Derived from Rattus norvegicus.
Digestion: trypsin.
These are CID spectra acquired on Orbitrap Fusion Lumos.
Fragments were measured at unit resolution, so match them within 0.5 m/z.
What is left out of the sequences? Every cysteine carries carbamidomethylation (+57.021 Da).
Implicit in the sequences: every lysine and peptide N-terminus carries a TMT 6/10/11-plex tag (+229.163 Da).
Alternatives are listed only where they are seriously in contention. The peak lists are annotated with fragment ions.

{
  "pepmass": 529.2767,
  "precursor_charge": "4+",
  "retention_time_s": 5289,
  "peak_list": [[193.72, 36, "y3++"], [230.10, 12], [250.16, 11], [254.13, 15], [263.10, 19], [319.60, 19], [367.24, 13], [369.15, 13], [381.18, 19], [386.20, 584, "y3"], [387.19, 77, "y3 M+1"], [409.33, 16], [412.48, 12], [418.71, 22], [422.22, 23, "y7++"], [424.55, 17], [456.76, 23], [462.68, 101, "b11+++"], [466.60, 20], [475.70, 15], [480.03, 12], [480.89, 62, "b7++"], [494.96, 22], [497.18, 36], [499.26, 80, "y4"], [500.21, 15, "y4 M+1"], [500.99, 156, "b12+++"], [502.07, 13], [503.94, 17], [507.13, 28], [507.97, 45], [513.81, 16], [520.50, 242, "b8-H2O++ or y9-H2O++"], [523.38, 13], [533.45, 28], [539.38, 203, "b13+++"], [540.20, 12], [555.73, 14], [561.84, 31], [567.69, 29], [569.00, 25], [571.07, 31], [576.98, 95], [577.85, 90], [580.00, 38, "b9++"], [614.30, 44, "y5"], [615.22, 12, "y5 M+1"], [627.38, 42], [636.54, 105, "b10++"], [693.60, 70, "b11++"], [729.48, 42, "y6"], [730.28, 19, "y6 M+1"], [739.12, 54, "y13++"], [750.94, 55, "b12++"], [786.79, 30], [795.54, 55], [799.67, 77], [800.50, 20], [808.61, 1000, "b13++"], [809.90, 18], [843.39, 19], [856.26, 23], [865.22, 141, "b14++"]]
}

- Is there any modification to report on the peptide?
  No, none to report.

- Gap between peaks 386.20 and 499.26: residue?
  A difference of 113.06 is observed; it matches leucine or isoleucine (L/I), residue mass 113.08.

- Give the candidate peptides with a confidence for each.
  HSALGQHPTINDDLPNR
Reliability: 99%

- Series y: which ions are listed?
  y3, y4, y5, y6, y7 and y13.

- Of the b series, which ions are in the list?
  b7, b9, b10, b11, b12, b13 and b14.